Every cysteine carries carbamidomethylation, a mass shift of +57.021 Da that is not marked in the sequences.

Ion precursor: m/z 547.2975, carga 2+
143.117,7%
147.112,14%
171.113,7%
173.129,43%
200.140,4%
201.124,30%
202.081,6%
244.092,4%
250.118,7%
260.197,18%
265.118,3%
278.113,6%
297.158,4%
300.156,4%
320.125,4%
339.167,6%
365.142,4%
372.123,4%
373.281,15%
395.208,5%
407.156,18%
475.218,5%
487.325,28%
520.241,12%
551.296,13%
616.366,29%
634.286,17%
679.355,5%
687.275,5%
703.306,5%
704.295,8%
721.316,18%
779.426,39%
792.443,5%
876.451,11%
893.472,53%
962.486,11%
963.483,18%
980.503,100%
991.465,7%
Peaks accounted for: 147.112 y1, 173.129 a2, 201.124 b2, 202.081 SN internal, 244.092 EN internal, 250.118 NY-CO internal, 260.197 y2, 278.113 NY internal, 297.158 b3-H2O, 373.281 y3, 407.156 NYE internal, 487.325 y4, 520.241 YENL internal, 616.366 y5, 703.306 b6-H2O, 704.295 b6-NH3, 721.316 b6, 779.426 y6, 876.451 y7-NH3, 893.472 y7, 962.486 y8-H2O, 963.483 y8-NH3, 980.503 y8
Peptide: ISNYENLLK
Conf.: 0.99
Chemical formula: C49H80N12O16; Precursor error: -1.0 ppm; Share of listed intensity explained: 83%; Observed mass: 1092.580 Da; Stretches of unproven order: none

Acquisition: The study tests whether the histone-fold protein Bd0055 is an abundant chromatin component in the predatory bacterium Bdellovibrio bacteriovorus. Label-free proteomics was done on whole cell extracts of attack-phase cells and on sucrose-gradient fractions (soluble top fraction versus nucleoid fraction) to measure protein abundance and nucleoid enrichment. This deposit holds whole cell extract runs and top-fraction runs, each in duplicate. Sample conditions: organism: Bdellovibrio bacteriovorus; material: cells; extract: whole cell extract; method: Q Exactive, HCD, 120 min gradient. Enzyme used for proteolysis: trypsin. Fragmentation: HCD.